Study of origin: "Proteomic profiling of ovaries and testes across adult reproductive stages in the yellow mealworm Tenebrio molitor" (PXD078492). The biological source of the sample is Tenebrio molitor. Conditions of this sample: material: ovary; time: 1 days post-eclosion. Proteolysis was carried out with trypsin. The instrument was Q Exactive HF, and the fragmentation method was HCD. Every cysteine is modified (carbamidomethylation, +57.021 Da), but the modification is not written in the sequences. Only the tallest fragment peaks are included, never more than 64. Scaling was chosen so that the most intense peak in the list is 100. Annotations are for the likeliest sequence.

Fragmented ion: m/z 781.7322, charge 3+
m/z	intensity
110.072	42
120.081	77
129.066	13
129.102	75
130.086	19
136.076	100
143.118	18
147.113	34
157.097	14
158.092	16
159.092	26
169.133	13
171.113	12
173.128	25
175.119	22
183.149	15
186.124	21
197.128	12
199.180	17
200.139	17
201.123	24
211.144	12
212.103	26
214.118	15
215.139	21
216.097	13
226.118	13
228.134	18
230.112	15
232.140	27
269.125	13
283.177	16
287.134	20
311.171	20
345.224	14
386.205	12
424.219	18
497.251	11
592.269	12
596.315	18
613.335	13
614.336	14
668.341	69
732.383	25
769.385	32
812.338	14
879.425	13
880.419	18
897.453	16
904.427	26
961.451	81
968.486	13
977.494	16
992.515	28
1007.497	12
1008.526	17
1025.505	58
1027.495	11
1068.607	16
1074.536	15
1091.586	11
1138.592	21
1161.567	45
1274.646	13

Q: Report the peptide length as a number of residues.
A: It has 22 residues.

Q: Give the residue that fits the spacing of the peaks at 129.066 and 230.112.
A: The gap equals 101.046 and corresponds to threonine (T), which has a residue mass of 101.048.

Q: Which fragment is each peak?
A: y1 +K (147.11), y4 +GGY (424.22), y6 +PF (668.34), y7 +T (769.39), y8 +Q (897.45), y9 +A (968.49), y10 +G (1025.51), y11 +L (1138.59), b2 +AG (129.07), b3 +T (230.11), b6 +VWV (614.34), y1-H2O (129.10), y1-NH3 (130.09), y8-NH3 (880.42), y10-H2O (1007.50), b3-H2O (212.10), b4-H2O (311.17), b5-H2O (497.25), b6-H2O (596.32), internal LG-CO (143.12), internal LG (171.11), internal TV-CO (173.13), internal VN-CO (186.12), internal TV (201.12), internal VN (214.12), internal NT (216.10), imm F (120.08), imm Y (136.08), imm W (159.09)

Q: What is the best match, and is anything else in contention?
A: AGTVWVNTYNVLGAQTPFGGYK
Match probability: 99%
Not ruled out: n/a
Looks chimeric with: ATNVNIVDKLISLGGDNCIIGR, charge 3, m/z 781.42; its peaks: y1 (175.12), y2 (232.14), b3 (287.13), y3 (345.22), b4 (386.21), b6 (613.34), y6 (732.38), y8 (904.43), y9 (961.45), b10 (1068.61), y10 (1074.54), y11 (1161.57), y12 (1274.65)